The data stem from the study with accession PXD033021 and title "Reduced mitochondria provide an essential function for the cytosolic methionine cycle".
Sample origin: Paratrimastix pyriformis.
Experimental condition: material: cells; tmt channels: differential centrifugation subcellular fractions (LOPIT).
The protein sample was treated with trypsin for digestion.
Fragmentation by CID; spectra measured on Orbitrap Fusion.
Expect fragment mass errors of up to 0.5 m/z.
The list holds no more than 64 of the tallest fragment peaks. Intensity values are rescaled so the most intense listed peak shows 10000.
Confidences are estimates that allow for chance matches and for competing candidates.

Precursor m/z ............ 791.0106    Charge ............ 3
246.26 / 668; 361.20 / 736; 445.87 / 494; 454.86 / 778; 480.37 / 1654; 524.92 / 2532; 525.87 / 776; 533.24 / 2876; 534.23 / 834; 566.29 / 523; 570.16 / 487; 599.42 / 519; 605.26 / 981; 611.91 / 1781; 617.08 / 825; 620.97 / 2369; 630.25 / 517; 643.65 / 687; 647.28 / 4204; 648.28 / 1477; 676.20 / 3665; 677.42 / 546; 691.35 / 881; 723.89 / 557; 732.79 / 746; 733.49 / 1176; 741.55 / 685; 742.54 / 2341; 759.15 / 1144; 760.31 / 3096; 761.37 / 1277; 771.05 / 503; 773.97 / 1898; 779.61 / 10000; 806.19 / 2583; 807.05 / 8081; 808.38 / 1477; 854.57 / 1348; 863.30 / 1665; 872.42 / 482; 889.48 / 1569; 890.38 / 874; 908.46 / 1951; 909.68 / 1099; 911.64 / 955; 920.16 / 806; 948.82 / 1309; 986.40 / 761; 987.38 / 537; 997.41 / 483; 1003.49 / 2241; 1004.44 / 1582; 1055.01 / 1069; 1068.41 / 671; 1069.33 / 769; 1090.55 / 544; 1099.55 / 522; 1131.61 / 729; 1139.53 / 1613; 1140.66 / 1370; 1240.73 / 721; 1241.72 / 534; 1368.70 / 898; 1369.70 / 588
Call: none found